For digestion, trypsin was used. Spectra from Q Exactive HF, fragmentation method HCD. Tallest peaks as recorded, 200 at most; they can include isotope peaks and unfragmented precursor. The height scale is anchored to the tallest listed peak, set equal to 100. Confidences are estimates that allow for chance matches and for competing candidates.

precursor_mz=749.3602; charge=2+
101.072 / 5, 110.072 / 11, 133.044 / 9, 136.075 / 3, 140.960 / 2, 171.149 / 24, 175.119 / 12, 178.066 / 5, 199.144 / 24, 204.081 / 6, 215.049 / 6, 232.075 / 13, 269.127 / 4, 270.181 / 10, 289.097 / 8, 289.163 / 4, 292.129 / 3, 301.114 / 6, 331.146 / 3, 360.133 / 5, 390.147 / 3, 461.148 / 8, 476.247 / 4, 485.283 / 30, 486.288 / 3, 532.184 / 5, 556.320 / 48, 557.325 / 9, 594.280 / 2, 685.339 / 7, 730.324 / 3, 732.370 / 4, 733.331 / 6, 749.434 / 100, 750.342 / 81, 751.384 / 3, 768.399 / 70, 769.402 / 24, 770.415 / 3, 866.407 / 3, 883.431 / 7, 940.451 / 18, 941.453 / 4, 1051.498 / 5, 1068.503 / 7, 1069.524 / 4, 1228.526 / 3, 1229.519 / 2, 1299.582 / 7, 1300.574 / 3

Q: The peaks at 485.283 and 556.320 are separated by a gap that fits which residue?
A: Subtraction gives 71.037, which matches the residue mass of alanine (A) (71.037).

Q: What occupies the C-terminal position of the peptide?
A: That is arginine (R).

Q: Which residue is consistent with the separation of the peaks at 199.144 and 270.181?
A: The peaks are 71.037 apart, matching alanine (A) with residue mass 71.037.

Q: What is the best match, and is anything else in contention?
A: VVAC(+57.02)QGDPDAPVNR
P(correct): 0.99
Competing matches: n/a

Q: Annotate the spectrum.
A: 101.072: imm Q; 133.044: imm C(cam); 171.149: a2; 175.119: y1; 199.144: b2; 204.081: int(AC(+57.02)-CO); 232.075: int(AC(+57.02)); 270.181: b3; 289.097: int(C(+57.02)Q); 289.163: y2; 301.114: int(QGD); 331.146: int(VAC(+57.02)); 360.133: int(AC(+57.02)Q); 461.148: int(C(+57.02)QGD); 485.283: y4; 486.288: y4 iso1; 556.320: y5; 557.325: y5 iso1; 730.324: b7; 751.384: y7-NH3; 768.399: y7; 769.402: y7 iso1; 866.407: y8-NH3; 883.431: y8; 940.451: y9; 941.453: y9 iso1; 1051.498: y10-NH3; 1068.503: y10; 1228.526: y11; 1229.519: y11 iso1; 1299.582: y12; 1300.574: y12 iso1